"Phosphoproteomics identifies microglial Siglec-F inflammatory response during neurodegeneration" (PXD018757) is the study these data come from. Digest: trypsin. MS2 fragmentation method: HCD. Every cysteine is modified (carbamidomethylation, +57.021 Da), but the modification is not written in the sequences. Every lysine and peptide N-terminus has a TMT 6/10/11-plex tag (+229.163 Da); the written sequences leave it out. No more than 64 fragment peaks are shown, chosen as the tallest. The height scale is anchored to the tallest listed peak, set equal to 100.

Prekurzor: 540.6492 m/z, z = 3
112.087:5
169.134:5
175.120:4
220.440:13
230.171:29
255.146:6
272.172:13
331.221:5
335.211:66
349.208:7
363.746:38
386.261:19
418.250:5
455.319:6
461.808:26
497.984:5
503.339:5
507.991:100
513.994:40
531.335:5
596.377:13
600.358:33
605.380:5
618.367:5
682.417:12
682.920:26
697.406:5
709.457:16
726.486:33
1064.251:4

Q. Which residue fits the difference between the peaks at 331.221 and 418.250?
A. They sit 87.029 apart, and that matches serine (S) (residue mass 87.032).

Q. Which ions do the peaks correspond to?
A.
- y1 +R, 175.120
- y2 +P, 272.172
- y4 +PK, 726.486
- y4^2, 363.746
- y6^2 +PV, 461.808
- b1 +T, 331.221
- b2 +S, 418.250
- b3 +L, 531.335
- y2-NH3, 255.146
- y4-NH3, 709.457
- y9-H3PO4^2, 596.377
- b4-H3PO4, 600.358
- b5-H3PO4, 697.406
- a3, 503.339
- precursor-H3PO4^3, 507.991
- PK internal, 455.319
- imm R-NH3, 112.087
- intact tag, 230.171

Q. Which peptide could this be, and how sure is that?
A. TSLS[Phospho]PVPKPR (0.99)